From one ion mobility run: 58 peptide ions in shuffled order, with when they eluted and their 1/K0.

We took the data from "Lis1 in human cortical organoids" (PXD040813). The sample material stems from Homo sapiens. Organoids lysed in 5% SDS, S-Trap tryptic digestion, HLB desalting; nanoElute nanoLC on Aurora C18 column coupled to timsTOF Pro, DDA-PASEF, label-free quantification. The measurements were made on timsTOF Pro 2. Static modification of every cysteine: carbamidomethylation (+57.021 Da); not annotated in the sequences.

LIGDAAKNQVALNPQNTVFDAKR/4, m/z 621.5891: 47.3 min, 1/K0 0.863
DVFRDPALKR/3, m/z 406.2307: 23.2 min, 1/K0 0.686
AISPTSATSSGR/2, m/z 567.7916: 11.4 min, 1/K0 0.834
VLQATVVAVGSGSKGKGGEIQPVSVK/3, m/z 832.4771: 40.5 min, 1/K0 1.069
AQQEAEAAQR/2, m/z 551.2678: 1.7 min, 1/K0 0.802
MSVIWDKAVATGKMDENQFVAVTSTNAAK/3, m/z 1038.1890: 62.9 min, 1/K0 1.095
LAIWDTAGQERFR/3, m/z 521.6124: 48.8 min, 1/K0 0.780
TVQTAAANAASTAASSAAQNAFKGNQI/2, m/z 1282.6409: 58.4 min, 1/K0 1.243
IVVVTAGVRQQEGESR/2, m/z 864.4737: 23.8 min, 1/K0 1.084
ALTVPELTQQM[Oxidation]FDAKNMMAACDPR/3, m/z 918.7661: 70.4 min, 1/K0 1.092
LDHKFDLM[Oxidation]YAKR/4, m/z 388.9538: 25.3 min, 1/K0 0.709
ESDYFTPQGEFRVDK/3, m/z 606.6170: 45.4 min, 1/K0 0.827
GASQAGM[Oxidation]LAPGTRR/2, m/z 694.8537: 8.7 min, 1/K0 0.953
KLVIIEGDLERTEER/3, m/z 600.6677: 39.6 min, 1/K0 0.852
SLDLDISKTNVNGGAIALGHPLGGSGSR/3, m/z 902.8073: 57.1 min, 1/K0 1.107
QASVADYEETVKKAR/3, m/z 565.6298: 23.7 min, 1/K0 0.813
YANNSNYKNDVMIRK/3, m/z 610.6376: 17.0 min, 1/K0 0.837
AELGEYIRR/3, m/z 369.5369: 23.7 min, 1/K0 0.681
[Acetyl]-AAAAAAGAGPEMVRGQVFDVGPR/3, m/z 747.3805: 61.8 min, 1/K0 0.991
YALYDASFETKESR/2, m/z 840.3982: 38.9 min, 1/K0 1.056
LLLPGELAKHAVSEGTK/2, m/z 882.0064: 46.3 min, 1/K0 1.149
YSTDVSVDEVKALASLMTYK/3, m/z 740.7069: 80.9 min, 1/K0 0.946
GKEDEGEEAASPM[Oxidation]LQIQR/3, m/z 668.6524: 28.5 min, 1/K0 0.874
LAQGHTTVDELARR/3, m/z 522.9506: 17.5 min, 1/K0 0.795
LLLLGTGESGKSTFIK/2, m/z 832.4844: 53.6 min, 1/K0 1.136
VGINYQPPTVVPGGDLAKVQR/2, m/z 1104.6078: 54.3 min, 1/K0 1.191
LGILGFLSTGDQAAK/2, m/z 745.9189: 72.5 min, 1/K0 0.998
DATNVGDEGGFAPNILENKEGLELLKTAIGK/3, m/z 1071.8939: 81.6 min, 1/K0 1.092
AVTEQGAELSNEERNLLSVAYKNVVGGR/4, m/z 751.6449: 70.3 min, 1/K0 0.939
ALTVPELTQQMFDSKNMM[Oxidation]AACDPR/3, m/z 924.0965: 64.9 min, 1/K0 1.041
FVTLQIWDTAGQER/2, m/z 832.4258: 64.8 min, 1/K0 1.033
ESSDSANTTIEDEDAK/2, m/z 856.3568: 16.1 min, 1/K0 1.008
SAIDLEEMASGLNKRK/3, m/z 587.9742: 45.8 min, 1/K0 0.813
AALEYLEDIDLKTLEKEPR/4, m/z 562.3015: 65.7 min, 1/K0 0.827
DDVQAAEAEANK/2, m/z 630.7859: 18.7 min, 1/K0 0.874
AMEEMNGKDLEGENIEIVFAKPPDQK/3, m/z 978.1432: 57.6 min, 1/K0 1.117
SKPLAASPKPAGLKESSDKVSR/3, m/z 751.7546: 16.5 min, 1/K0 1.000
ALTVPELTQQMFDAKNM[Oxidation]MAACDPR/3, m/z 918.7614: 70.6 min, 1/K0 1.046
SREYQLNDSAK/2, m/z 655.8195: 8.8 min, 1/K0 0.912
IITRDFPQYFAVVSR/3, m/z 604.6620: 60.3 min, 1/K0 0.772
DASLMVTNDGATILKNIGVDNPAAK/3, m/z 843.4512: 71.6 min, 1/K0 0.929
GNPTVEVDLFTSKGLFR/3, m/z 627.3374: 66.0 min, 1/K0 0.859
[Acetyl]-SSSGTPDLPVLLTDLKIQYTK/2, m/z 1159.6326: 87.8 min, 1/K0 1.229
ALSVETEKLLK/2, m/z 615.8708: 36.2 min, 1/K0 0.948
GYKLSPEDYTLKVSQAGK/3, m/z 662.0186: 41.4 min, 1/K0 0.906
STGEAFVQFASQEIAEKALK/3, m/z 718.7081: 68.6 min, 1/K0 0.900
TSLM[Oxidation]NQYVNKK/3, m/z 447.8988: 10.0 min, 1/K0 0.710
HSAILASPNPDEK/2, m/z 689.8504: 17.8 min, 1/K0 0.928
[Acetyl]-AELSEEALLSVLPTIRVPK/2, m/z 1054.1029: 100.7 min, 1/K0 1.227
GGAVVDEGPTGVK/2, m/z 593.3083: 20.1 min, 1/K0 0.865
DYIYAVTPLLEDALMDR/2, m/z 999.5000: 97.4 min, 1/K0 1.138
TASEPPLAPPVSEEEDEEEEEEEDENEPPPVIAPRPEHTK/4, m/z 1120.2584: 53.7 min, 1/K0 1.070
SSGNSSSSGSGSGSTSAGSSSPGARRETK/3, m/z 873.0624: 3.5 min, 1/K0 1.020
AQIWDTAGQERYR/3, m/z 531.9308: 31.6 min, 1/K0 0.786
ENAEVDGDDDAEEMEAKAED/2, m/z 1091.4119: 36.7 min, 1/K0 1.117
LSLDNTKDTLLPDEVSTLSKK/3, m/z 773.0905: 54.3 min, 1/K0 1.007
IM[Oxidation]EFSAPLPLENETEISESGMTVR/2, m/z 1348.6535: 71.5 min, 1/K0 1.284
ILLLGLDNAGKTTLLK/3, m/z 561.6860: 64.1 min, 1/K0 0.872